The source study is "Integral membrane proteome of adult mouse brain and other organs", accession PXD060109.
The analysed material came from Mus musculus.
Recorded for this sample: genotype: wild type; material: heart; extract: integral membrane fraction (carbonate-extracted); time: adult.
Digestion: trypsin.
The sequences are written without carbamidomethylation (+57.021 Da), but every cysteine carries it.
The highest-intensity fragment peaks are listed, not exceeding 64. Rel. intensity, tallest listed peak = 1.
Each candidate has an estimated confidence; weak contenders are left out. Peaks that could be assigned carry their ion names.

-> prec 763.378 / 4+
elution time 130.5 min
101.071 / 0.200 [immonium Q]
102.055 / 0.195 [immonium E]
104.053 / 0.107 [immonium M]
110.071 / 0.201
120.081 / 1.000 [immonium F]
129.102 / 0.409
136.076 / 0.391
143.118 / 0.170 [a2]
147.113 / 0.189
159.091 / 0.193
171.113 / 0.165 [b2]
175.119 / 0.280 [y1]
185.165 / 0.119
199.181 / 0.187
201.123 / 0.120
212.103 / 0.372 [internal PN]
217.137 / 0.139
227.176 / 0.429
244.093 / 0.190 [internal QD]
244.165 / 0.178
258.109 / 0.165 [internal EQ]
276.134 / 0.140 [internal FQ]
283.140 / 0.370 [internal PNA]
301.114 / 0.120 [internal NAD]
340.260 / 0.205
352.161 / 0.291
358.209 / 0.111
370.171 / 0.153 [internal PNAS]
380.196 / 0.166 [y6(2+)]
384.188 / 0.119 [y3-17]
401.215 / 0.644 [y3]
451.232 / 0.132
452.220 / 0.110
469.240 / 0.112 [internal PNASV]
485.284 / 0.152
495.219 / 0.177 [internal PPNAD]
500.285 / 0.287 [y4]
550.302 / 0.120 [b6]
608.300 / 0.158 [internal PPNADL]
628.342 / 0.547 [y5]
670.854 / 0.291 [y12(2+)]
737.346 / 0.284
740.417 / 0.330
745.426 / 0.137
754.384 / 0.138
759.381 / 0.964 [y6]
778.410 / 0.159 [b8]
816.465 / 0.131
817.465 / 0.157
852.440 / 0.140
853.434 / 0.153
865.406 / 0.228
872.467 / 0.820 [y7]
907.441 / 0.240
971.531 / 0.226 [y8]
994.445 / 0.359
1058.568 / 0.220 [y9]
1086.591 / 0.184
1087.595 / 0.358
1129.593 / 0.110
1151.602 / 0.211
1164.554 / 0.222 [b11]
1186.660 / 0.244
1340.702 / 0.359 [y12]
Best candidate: VAPPNADLEQEFQDGVPNASVIMQVPER (99%)
Mods: none
Calculated mass: 3049.4815 Da
Matched intensity: 57%
Backbone bonds with an ion: 13 of 27
Residues the ladder does not order: V1-A2, P3-A6, D7-L8, E9-E11, F12-V16, P17-A19, P26-E27